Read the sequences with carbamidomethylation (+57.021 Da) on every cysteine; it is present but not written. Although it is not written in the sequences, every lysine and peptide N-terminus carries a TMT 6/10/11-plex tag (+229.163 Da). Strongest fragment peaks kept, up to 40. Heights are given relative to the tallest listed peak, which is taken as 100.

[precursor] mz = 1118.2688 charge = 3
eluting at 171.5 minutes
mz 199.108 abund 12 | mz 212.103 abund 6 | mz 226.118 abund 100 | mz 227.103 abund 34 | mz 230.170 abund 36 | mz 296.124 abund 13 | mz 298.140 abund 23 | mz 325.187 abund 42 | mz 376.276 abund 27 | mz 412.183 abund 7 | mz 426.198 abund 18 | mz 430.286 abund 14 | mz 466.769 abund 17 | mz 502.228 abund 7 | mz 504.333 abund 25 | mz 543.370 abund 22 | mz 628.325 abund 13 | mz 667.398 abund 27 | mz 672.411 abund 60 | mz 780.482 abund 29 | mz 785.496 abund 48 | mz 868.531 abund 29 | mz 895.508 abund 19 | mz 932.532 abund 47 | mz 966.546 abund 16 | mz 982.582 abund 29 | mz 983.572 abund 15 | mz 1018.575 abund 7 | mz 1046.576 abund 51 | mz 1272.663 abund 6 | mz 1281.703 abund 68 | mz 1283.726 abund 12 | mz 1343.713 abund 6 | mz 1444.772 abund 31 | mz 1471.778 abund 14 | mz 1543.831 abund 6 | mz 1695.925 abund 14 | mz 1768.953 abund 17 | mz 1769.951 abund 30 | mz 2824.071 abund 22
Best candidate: TVLELM[+15.9949]NPEAQLPQVYPFAADLYQK [99%]
Modifications: oxidation on M6 | Formula: C149[13C]8H244N32[15N]2O44S | Error: +0.5 ppm | Matched intensity: 90% | Cleavages seen: 19 of 24 | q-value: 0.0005 | Protein match: Ras GTPase-activating-like protein IQGAP1 (IQGAP1, P46940) | Taxon: Homo sapiens | Precursor neutral mass: 3351.785 Da | Order not shown by the fragments: T1-V2, P8-E9, P13-Q14, P17-A19
Interpreted peaks: PE-CO internal = 199.108; NP internal = 212.103; PQ internal = 226.118; PE internal = 227.103; cleaved tag = 230.170; PEA internal = 298.140; PQV internal = 325.187; y_1 = 376.276; NPEA internal = 412.183; PEAQ internal = 426.198; b_2 = 430.286; PFAAD internal = 502.228; y_2 = 504.333; b_3 = 543.370; y_3 = 667.398; b_4 = 672.411; y_4 = 780.482; b_5 = 785.496; b_6-CH4SO = 868.531; y_5 = 895.508; b_6 = 932.532; y_6 = 966.546; b_7-CH4SO = 982.582; a_7 = 1018.575; b_7 = 1046.576; b_9 = 1272.663; y_9 = 1281.703; b_10 = 1343.713; y_10 = 1444.772; b_11 = 1471.778; y_11 = 1543.831; y_13 = 1768.953; y_13 13C = 1769.951

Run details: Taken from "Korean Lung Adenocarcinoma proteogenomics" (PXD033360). The sample was taken from Homo sapiens. Sample conditions: material: lung tissue; clinical group: never-smoker lung adenocarcinoma without EGFR or ALK alteration; extract: tryptic peptides, high-pH reversed-phase fraction, global proteome; fraction: 10. The digesting enzyme was trypsin. Fragmentation: HCD; instrument: Q Exactive.